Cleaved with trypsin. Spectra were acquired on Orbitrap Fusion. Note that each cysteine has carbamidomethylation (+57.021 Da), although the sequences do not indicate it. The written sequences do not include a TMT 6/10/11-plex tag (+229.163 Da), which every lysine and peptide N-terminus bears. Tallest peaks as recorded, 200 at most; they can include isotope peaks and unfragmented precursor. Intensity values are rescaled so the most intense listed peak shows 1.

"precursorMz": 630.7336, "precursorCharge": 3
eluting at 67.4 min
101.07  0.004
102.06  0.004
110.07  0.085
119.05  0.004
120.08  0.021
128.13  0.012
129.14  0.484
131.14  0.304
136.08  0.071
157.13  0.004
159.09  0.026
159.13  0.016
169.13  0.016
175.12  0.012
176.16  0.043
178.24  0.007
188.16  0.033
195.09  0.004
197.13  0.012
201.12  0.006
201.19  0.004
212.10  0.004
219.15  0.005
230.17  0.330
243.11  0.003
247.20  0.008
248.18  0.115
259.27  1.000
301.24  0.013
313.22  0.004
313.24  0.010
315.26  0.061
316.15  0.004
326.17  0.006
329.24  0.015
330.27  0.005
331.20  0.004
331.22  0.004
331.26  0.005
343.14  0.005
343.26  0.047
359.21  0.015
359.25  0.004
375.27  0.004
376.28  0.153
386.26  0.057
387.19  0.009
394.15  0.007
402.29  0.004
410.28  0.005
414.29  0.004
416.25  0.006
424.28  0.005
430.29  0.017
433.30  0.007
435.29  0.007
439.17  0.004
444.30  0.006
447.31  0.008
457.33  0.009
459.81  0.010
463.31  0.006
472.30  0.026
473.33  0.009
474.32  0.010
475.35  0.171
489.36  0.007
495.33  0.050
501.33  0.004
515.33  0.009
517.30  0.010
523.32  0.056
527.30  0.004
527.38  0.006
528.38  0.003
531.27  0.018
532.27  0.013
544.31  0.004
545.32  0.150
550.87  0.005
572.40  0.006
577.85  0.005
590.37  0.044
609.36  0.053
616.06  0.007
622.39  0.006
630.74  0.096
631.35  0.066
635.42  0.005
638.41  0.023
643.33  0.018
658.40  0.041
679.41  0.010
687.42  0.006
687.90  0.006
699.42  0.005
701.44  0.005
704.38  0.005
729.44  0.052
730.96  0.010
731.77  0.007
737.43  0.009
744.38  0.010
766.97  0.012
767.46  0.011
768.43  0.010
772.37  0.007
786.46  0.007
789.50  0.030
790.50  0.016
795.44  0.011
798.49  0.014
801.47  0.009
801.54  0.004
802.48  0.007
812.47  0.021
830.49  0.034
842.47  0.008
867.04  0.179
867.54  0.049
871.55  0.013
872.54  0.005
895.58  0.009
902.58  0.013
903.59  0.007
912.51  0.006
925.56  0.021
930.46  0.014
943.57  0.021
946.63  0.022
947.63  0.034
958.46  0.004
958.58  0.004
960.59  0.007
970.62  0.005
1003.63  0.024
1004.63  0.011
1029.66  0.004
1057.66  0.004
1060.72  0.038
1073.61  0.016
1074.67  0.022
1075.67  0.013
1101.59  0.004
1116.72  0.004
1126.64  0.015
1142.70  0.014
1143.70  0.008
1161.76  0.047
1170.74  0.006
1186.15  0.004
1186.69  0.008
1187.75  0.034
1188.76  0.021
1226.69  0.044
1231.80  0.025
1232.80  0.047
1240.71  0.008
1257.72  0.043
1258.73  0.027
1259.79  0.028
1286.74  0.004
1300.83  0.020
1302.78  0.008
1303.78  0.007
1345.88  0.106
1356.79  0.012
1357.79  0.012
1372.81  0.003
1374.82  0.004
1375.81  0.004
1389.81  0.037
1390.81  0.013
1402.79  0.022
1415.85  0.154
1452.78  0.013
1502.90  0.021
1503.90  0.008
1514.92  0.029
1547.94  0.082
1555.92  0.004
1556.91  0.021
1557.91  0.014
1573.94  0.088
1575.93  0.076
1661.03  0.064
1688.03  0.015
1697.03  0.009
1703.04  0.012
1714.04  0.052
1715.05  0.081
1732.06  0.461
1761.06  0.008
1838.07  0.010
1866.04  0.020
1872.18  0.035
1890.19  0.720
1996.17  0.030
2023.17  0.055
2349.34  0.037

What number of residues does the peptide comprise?
The peptide has 11 residues.

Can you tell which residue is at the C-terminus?
Lysine, symbol K.

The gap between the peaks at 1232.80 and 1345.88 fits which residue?
Gap 113.08: leucine or isoleucine (L/I), residue mass 113.08.

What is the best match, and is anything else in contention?
LSDIATIKDVK [near certain, 99%]

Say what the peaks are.
1890.19 = precursor; 129.14 = tag reporter; 230.17 = cleaved tag; 131.14 = tag reporter; 475.35 = y2; 1415.85 = b9; 376.28 = y1; 545.32 = b3; 1345.88 = y8; 630.74 = precursor+++; 1547.94 = y10; 315.26 = a1; 729.44 = b5; 1232.80 = y7; 343.26 = b1; 1161.76 = y6; 590.37 = y3; 658.40 = b4; 1060.72 = y5; 947.63 = y4; 830.49 = b6; 1514.92 = b10; 925.56 = b7-H2O; 812.47 = b6-H2O; 943.57 = b7; 1300.83 = b8; 430.29 = b2; 128.13 = tag reporter; 730.96 = y9++; 474.32 = y4++; 387.19 = int. SDIA; 802.48 = a6; 687.42 = int. TIKD; 572.40 = int. TIK; 701.44 = a5; 699.42 = b9-H2O++; 316.15 = int. SDI; 359.25 = y1-NH3; 527.30 = b3-H2O; 402.29 = a2

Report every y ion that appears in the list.
y1, y2, y3, y4, y5, y6, y7, y8, y9 and y10.

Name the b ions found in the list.
b1, b2, b3, b4, b5, b6, b7, b8, b9 and b10.

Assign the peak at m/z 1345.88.
The peak at m/z 1345.88 is y8: the last 8 residues (IATIKDVK), charge 1+.